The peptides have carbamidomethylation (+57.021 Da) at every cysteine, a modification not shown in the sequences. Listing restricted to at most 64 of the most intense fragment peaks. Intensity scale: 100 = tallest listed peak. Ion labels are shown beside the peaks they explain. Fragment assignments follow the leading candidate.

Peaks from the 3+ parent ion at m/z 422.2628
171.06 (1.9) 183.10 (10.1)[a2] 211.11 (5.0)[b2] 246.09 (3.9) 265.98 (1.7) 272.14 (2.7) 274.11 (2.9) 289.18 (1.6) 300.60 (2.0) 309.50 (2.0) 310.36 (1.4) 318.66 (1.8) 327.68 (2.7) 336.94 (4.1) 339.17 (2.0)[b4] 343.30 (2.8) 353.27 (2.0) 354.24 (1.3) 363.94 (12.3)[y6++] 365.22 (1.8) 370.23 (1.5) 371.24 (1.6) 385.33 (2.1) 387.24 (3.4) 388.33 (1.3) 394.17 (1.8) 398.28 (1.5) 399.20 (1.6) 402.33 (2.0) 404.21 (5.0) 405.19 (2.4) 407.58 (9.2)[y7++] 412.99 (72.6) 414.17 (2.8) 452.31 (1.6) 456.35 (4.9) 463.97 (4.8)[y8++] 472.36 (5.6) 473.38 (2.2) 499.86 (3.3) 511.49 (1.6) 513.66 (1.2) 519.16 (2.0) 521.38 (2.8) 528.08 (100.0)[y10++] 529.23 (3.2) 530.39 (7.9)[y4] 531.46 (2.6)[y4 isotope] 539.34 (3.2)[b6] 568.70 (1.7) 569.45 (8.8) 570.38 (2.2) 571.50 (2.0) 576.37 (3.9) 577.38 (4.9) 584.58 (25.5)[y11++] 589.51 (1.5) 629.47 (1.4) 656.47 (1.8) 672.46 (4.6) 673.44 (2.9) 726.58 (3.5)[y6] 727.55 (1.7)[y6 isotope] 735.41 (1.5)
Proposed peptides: {"PLGAISPVLNRK": "99%"}
Calculated monoisotopic mass: 1263.7663 Da | Error: +0.2 ppm | Bond coverage: 6 of 11 | Source protein: PDZ domain-containing protein 8 (Pdzd8, B9EJ80) | Position in protein: 527-538 | Protein's organism: Mus musculus | Measured neutral mass: 1263.767 Da | Residues whose order the peaks leave open: G3-A4, P7-V8, L9-K12

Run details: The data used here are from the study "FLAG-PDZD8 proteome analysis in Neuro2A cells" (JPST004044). Material from Mus musculus was analysed. Experimental condition: strain: Neuro2A; material: cells; extract: FLAG immunoprecipitate. Protease used: trypsin. Run on LTQ Orbitrap. Fragment tolerance: 0.5 m/z.